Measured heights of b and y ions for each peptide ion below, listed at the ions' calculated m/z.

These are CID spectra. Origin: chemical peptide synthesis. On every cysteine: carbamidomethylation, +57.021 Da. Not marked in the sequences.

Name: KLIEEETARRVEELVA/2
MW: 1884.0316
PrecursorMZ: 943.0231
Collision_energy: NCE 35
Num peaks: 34
355.270 2 b3
457.745 2 b8²⁺
484.313 4 b4
486.285 2 y8²⁺
521.804 2 y9²⁺
535.796 1 b9²⁺
560.293 2 y5
572.328 3 y10²⁺
613.356 15 b5
636.849 15 y11²⁺
659.361 2 y6
663.380 14 b11²⁺
701.370 46 y12²⁺
727.902 99 b12²⁺
742.398 7 b6
765.892 9 y13²⁺
792.423 97 b13²⁺
815.462 18 y7
822.434 11 y14²⁺
843.446 8 b7
848.965 52 b14²⁺
878.976 20 y15²⁺
898.499 100 b15²⁺
914.483 11 b8
971.563 2 y8
1042.600 3 y9
1070.584 9 b9
1143.648 15 y10
1226.685 2 b10
1272.691 10 y11
1325.754 3 b11
1401.733 5 y12
1643.860 2 y14
1696.923 2 b14

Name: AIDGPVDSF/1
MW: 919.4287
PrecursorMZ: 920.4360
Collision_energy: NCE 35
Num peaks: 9
368.145 2 y3
454.230 3 b5
553.298 68 b6
564.266 51 y5
621.288 69 y6
668.325 83 b7
736.315 100 y7
755.357 96 b8
849.399 3 y8

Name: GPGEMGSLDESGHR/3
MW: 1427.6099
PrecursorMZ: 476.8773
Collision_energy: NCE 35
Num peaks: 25
155.081 8 b2
175.119 2 y1
185.103 1 y3²⁺
212.103 3 b3
228.619 3 y4²⁺
293.141 4 y5²⁺
312.178 2 y2
341.146 17 b4
350.654 6 y6²⁺
369.199 10 y3
407.196 6 y7²⁺
450.712 7 y8²⁺
456.231 14 y4
544.743 98 y10²⁺
585.274 9 y5
609.264 15 y11²⁺
616.240 2 b7
627.756 2 b13²⁺
637.775 100 y12²⁺
700.301 12 y6
729.324 2 b8
813.385 1 y7
844.351 5 b9
957.438 1 y9
973.393 2 b10

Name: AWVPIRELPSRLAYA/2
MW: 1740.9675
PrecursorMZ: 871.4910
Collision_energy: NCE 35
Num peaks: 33
253.118 1 y2
258.124 8 b2
324.155 4 y3
357.192 3 b3
426.740 1 b7²⁺
437.239 2 y4
454.245 3 b4
483.282 2 b8²⁺
567.329 2 b5
575.324 2 b10²⁺
588.330 4 y10²⁺
593.341 4 y5
644.872 4 y11²⁺
653.375 25 b11²⁺
680.373 5 y6
693.399 28 y12²⁺
709.917 8 b12²⁺
723.430 8 b6
742.933 15 y13²⁺
745.436 19 b13²⁺
777.425 38 y7
826.967 61 b14²⁺
835.972 100 y14²⁺
852.473 26 b7
890.509 29 y8
965.557 24 b8
1019.552 18 y9
1062.609 4 b9
1149.641 3 b10
1175.653 3 y10
1288.737 6 y11
1305.743 1 b11
1385.790 5 y12

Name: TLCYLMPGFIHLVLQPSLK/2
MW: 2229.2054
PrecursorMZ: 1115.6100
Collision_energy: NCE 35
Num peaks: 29
375.170 2 b3
444.282 14 y4
538.233 2 b4
572.340 2 y5
651.317 5 b5
685.424 7 y6
724.935 9 y13²⁺
782.358 4 b6
784.493 7 y7
790.455 4 y14²⁺
846.997 3 y15²⁺
897.577 4 y8
928.529 4 y16²⁺
1008.544 11 y17²⁺
1034.636 13 y9
1042.557 2 b18²⁺
1083.500 24 b9
1147.720 5 y10
1196.584 1 b10
1294.788 3 y11
1333.643 3 b11
1351.810 5 y12
1446.727 3 b12
1448.862 100 y13
1545.796 5 b13
1579.903 16 y14
1658.880 3 b14
1692.987 3 y15
1786.938 10 b15

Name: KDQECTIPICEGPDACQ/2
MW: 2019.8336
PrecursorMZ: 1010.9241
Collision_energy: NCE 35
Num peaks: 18
372.188 1 b3
590.224 2 y5
647.245 5 y6
661.261 1 b5
762.309 2 b6
776.288 2 y7
857.874 9 b15²⁺
875.393 90 b7
936.319 12 y8
937.890 12 b16²⁺
972.445 1 b8
1085.530 12 b9
1146.455 100 y10
1245.560 2 b10
1259.539 2 y11
1374.603 5 b11
1431.624 2 b12
1714.741 2 b15

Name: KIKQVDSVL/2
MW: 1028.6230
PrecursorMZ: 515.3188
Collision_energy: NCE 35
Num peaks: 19
231.170 6 y2
242.186 11 b2
318.202 3 y3
356.721 13 b6²⁺
370.281 11 b3
394.729 2 y7²⁺
400.237 13 b7²⁺
433.229 8 y4
449.771 100 b8²⁺
451.271 4 y8²⁺
498.340 15 b4
532.298 1 y5
597.408 28 b5
660.356 4 y6
712.435 34 b6
788.451 16 y7
799.467 21 b7
898.536 13 b8
901.535 18 y8